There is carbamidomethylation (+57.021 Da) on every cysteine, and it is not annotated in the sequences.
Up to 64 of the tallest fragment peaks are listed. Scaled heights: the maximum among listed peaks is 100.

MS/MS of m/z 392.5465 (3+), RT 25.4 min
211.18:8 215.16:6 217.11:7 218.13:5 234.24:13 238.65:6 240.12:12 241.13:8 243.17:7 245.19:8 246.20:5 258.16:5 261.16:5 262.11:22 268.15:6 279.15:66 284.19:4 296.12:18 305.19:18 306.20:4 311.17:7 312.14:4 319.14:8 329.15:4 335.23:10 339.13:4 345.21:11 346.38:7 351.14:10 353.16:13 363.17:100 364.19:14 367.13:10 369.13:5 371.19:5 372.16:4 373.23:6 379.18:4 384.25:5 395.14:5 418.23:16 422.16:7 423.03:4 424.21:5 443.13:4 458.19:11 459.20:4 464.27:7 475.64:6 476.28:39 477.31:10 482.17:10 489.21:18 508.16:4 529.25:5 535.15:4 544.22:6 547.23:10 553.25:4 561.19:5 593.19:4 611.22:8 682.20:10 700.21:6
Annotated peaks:
  262.11 y2
  363.17 y3
  476.28 y4
  547.23 y5
  258.16 b2
  371.19 b3
  351.14 b6^2
  345.21 y3-H2O
  240.12 b2-H2O
  353.16 b3-H2O
  482.17 b4-H2O
  458.19 b8^2 or y4-H2O
  364.19 y3+i
  477.31 y4+i
Call: EKLEEALTSR - very high
PTMs: none
Molecular formula: C49H86N14O19
Explained intensity: 41%
Bond coverage: 6 of 9
From protein: Acetolactate synthase large subunit (ilvB, P37251)
Residues: 532-541
Order not shown by the fragments: E1-K2, S9-R10

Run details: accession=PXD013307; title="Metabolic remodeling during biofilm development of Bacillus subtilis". Sample from Bacillus subtilis subsp. subtilis NCIB 3610 = ATCC 6051 = DSM 10. Sample details: strain: NCIB 3610; material: pellicle biofilm cells; time: 28 h. Peptides were generated by digestion with trypsin. Fragmentation type: HCD. Fragment m/z values are accurate only to about 0.5.